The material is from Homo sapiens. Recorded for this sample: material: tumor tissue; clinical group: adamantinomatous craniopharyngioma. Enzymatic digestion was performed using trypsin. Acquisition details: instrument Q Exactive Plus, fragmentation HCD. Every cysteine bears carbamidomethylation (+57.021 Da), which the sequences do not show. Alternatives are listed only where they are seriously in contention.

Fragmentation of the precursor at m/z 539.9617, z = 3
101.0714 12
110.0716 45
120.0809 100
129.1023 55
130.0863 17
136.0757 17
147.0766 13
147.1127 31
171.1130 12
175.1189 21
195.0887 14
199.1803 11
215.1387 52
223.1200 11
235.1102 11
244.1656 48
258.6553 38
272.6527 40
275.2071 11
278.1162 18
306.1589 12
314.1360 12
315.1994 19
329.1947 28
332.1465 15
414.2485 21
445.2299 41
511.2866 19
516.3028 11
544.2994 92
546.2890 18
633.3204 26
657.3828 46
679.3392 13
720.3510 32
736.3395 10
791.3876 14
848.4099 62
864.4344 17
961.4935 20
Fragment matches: 110.0716 is immonium H, 129.1023 is y1-H2O, 130.0863 is y1-NH3, 147.1127 is y1, 171.1130 is int LG, 195.0887 is b2, 223.1200 is b4^2, 244.1656 is y2, 272.6527 is b5^2, 314.1360 is b3-H2O, 315.1994 is y3, 329.1947 is b6^2, 332.1465 is b3, 414.2485 is b8^2, 445.2299 is b4, 516.3028 is a5, 544.2994 is b5, 546.2890 is y6, 633.3204 is y7, 657.3828 is b6, 720.3510 is y8, 791.3876 is y9, 848.4099 is y10, 961.4935 is y11
Candidate: HGHLVILGASSGSSAPK
Match confidence: 99%
Alternative assignments: none
Modified residues: none
Chemical formula: C70H116N22O22
Monoisotopic mass: 1616.8635 Da
Backbone bonds with an ion: 13 of 16
Neutral mass: 1616.863 Da
Order taken from the database: H1-G2, G12-S14